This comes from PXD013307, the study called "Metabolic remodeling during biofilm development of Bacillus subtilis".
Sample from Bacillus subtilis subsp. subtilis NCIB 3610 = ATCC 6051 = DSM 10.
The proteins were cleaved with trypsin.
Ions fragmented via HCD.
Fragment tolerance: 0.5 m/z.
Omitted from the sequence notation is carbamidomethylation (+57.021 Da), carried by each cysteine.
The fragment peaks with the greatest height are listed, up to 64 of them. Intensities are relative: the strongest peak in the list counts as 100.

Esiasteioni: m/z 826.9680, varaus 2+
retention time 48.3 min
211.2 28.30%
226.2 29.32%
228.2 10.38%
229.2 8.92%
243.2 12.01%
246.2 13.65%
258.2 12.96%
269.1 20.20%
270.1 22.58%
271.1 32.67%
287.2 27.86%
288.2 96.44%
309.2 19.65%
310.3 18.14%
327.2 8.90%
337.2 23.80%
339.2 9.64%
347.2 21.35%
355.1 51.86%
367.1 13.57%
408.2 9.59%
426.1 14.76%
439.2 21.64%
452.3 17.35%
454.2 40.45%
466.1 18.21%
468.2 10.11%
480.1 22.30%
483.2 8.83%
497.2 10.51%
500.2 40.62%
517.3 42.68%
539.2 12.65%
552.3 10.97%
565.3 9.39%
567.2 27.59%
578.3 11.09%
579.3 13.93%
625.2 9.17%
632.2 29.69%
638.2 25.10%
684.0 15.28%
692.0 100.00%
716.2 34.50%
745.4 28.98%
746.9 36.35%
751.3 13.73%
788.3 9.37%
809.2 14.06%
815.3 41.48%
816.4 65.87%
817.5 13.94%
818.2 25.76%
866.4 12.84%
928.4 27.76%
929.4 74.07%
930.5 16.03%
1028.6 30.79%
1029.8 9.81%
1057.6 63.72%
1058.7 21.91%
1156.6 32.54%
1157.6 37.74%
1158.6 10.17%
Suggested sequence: AAQPGAEVLAIDGITVK [confident, 99%]
Mods: none
Elemental formula: C73H125N19O24
Precursor error: +4.2 ppm
Bonds covered: 10 of 16
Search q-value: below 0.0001
Source protein: Guanosine import ATP-binding protein NupO (nupO, O05253)
Location: 249-265
Taxon: Bacillus subtilis
Stretches of unproven order: A1-Q3, P4-A6, G13-I14, V16-K17
What each peak is: y14^2+ (692.0), y9 (929.4), y8 (816.4), y5 (517.3), y5-NH3 (500.2), y11 (1157.6), b3 (271.1), y10 (1028.6), y6 (632.2), y7 (745.4), y3 (347.2), y9 iso1 (930.5), y8 iso1 (817.5), y11^2+ (579.3), y2 (246.2), y2-H2O (228.2), y11 iso1 (1158.6), a6 (468.2), y10 iso1 (1029.8), b5-NH3 (408.2), b7 (625.2)